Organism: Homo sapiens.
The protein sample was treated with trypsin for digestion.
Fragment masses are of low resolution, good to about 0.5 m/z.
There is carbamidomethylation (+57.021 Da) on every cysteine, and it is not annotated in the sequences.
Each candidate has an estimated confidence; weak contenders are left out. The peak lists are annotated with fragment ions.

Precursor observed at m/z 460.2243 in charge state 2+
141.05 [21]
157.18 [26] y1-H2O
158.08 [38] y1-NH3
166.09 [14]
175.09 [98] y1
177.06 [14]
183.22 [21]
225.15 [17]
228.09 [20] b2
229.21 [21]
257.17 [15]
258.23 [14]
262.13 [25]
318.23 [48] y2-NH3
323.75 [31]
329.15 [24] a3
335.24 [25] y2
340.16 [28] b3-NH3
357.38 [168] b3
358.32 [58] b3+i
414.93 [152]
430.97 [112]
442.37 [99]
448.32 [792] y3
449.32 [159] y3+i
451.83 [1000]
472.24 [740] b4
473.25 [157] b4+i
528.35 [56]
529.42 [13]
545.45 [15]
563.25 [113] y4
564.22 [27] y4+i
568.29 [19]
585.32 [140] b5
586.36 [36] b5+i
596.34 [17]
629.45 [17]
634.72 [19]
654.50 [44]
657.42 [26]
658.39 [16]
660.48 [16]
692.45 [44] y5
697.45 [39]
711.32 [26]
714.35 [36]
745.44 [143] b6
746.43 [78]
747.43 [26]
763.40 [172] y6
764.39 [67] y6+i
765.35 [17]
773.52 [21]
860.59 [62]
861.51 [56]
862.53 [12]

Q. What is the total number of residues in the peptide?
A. Number of residues: 7.

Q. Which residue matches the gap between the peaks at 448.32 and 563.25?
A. Observed difference: 114.93. Matching residue: aspartate (D). Residue mass: 115.03.

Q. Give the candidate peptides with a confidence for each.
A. RAEDLCR (confident, 99%)

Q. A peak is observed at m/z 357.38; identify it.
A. The peak at m/z 357.38 is the ion b3, which here means the first 3 residues (RAE), charge 1+.

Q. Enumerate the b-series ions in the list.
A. b2, b3, b4, b5 and b6.

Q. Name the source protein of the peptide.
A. Leucine zipper protein 1 (LUZP1, Q86V48), residues 84 to 90.